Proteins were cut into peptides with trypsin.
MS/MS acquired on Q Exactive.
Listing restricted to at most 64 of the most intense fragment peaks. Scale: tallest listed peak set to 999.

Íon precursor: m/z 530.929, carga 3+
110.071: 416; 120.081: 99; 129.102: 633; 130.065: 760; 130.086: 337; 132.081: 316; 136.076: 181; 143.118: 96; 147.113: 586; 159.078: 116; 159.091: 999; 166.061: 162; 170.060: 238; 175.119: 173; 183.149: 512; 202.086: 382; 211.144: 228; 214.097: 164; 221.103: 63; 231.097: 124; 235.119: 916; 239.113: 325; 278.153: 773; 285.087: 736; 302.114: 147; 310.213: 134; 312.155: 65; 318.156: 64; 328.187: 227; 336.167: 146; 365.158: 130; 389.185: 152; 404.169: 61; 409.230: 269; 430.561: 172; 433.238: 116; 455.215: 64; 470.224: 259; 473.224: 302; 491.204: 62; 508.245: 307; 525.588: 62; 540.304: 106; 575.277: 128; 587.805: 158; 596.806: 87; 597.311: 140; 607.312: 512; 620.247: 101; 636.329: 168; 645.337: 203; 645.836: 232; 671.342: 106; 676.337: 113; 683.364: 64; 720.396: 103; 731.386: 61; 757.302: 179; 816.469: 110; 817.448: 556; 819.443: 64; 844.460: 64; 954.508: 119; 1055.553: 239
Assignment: WDPHTHPIVTEMK (99%)
Formula: C72H107N19O20S; Calculated mass: 1589.7660 Da; Explained intensity: 52%; Bond coverage: 10 of 12; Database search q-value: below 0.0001; Measured neutral mass: 1589.765 Da
Ions assigned:
159.091 imm W
278.153 y2
129.102 y1-H2O
147.113 y1
817.448 y7
607.312 y5
110.071 imm H
130.086 y1-NH3
508.245 y4
473.224 PHTH internal
409.230 y7(2+)
1055.553 y9
645.836 y11(2+) isotope
645.337 y11(2+)
430.561 y11(3+)
636.329 y11-H2O(2+)
587.805 y10-H2O(2+)
389.185 y3-H2O
302.114 b2
336.167 PHT internal
310.213 PIV internal
954.508 y8
540.304 PIVTE internal
671.342 PIVTEM internal
720.396 y6
596.806 y10(2+)
318.156 PHT-H2O internal
683.364 PHTHPI internal